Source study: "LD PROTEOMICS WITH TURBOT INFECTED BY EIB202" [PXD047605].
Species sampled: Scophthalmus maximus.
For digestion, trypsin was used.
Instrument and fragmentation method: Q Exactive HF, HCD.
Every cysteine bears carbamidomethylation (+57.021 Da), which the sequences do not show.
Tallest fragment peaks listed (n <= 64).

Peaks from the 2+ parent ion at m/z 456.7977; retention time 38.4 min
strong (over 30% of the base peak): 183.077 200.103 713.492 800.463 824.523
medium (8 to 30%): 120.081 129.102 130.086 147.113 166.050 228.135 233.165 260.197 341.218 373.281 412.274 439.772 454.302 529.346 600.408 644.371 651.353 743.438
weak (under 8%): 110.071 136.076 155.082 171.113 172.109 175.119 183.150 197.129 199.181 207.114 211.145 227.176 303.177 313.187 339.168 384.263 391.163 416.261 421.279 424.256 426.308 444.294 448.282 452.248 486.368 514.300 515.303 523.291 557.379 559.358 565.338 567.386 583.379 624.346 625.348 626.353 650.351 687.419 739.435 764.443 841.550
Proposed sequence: AQINILIK
Chance of being right: 50%
Close rivals: AQLNIILK (prob. 50%)
Leucine and isoleucine cannot be told apart here.
Neutral mass: 911.581 Da
Ion assignments under the best match: 147.113 -> y1 +K; 260.197 -> y2 +I; 373.281 -> y3 +L; 486.368 -> y4 +I; 600.408 -> y5 +N; 713.492 -> y6 +I; 841.550 -> y7 +Q; 421.279 -> y7²⁺; 200.103 -> b2 +AQ; 313.187 -> b3 +I; 129.102 -> y1-H2O; 130.086 -> y1-NH3; 583.379 -> y5-NH3; 824.523 -> y7-NH3; 183.077 -> b2-NH3; 523.291 -> b5-NH3; 172.109 -> a2; 448.282 -> p-NH3²⁺; 199.181 -> int. IL-CO; 227.176 -> int. IL; 228.135 -> int. IN; 341.218 -> int. INI; 454.302 -> int. INIL
Another precursor seems to contribute: IGVDLLQR (2+), giving 171.113 -> b2; 175.119 -> y1; 303.177 -> y2; 416.261 -> y3; 529.346 -> y4; 644.371 -> y5; 739.435 -> b7; 743.438 -> y6; 800.463 -> y7